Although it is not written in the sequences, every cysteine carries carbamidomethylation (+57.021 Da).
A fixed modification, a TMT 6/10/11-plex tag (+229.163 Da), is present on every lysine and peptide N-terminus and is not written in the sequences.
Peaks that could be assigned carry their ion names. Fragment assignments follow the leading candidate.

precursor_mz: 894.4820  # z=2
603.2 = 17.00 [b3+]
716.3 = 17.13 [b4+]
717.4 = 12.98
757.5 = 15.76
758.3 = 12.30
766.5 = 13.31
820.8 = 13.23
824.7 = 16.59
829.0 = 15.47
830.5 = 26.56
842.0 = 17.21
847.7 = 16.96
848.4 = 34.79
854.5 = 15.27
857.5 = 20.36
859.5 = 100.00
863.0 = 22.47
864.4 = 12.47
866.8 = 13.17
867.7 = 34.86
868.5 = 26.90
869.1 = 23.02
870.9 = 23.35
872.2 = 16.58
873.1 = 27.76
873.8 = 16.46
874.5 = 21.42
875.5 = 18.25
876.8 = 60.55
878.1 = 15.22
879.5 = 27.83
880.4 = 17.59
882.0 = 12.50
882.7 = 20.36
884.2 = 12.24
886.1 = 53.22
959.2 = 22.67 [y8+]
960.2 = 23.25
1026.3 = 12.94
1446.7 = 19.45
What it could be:
* IMELLGQNEVEQR (prob. 90%)
Mods: only the fixed ones; Formula: C73[13C]4H131N20[15N]O25S; Theoretical neutral mass: 1786.9450 Da; Error: +2.5 ppm; Intensity explained: 6%; Cleavages seen: 3 of 12; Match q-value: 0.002; Protein match: Uridine-cytidine kinase 1 (UCK1, Q9HA47); Location: 43-55; Protein's organism: Homo sapiens; Measured neutral mass: 1786.949 Da; Residues whose order the peaks leave open: I1-E3, G6-R13

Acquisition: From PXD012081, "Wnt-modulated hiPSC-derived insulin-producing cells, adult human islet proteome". The sample is from Homo sapiens. Recorded for this sample: run type: fraction series; material: hiPSC-derived pancreatic endocrine cells and adult pancreatic islets (mixed in TMT pool); extract: basic pH reversed-phase peptide fraction. Peptides were generated by digestion with trypsin. Mass spectrometer Orbitrap Fusion, fragmentation CID. The fragment scans are low resolution (about ±0.5 m/z).